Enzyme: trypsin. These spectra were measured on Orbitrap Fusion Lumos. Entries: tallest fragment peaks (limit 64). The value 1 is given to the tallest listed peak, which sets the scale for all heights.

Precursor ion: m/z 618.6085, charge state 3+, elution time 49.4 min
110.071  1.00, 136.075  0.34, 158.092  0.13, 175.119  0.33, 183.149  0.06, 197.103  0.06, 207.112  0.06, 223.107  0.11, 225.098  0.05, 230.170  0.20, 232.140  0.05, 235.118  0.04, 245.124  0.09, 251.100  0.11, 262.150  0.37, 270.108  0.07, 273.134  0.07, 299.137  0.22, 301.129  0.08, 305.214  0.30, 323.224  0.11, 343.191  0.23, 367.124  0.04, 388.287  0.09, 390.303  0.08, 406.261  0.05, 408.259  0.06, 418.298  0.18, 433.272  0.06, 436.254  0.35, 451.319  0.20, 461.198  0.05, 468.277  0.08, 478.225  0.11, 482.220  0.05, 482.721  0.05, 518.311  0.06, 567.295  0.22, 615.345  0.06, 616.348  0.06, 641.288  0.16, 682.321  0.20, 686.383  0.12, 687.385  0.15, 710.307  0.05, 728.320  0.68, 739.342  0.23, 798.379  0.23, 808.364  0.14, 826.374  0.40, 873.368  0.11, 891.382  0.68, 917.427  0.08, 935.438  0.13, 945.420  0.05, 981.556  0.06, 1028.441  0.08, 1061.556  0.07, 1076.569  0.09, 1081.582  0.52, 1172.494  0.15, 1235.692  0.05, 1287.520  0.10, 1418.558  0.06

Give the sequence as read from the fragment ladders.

The precursor at m/z 618.6085 with charge 3+ has a neutral mass of 1852.804 Da.

In the y series, reading runs from the C-terminus and begins at water plus a proton (19.018):
y1 175.119: +156.101 = R
y2 262.150: +87.031 = S
y4 478.225: +216.075 = a gap (could be D + T, or E + S, in either order)
y5 641.288: +163.063 = Y
y6 728.320: +87.032 = S
y7 891.382: +163.062 = Y
y8 1028.441: +137.059 = H
y10 1172.494: +144.053 = a gap (could be G + S, in either order)
y11 1287.520: +115.026 = possibly D
y12 1418.558: +131.038 = M
Beyond the last y ion, up to the whole peptide (MH+): 435.25 = M with the terminal +304.21

b-ion ladder, read starting at the N-terminus, from a single proton (1.007):
b1 436.254: +435.247 = M with the terminal +304.21
b2 567.295: +131.041 = M
b3 682.321: +115.026 = possibly D
b4 739.342: +57.021 = G
b5 826.374: +87.032 = S

Putting the steps together: [TMTpro]-MM[115.026 Da]GSHYSY[216.075 Da]SR. This is not a full sequence.

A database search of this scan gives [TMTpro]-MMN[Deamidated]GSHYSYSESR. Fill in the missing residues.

N[Deamidated] accounts for the 115.026 gap (calc. 115.027).
SE accounts for the 216.075 gap (calc. 216.075).
The peptide's calculated mass is 1852.804 Da.

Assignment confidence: high, 99%
Peak assignments: {"110.071": "Imm-H", "136.075": "Imm-Y", "158.092": "y1-NH3", "175.119": "y1", "197.103": "internal SH-CO", "223.107": "internal YS-CO", "225.098": "internal SH", "245.124": "y2-NH3", "251.100": "internal YS", "262.150": "y2", "273.134": "internal HY-CO", "301.129": "internal HY", "305.214": "whole tag", "408.259": "a1", "436.254": "b1", "461.198": "y4-NH3", "478.225": "y4", "482.220": "b6 2+", "482.721": "b6 2+ iso1", "567.295": "b2", "641.288": "y5", "682.321": "b3", "710.307": "y6-H2O", "728.320": "y6", "739.342": "b4", "798.379": "a5", "808.364": "b5-H2O", "826.374": "b5", "873.368": "y7-H2O", "891.382": "y7", "945.420": "b6-H2O", "1028.441": "y8", "1172.494": "y10", "1287.520": "y11", "1418.558": "y12"}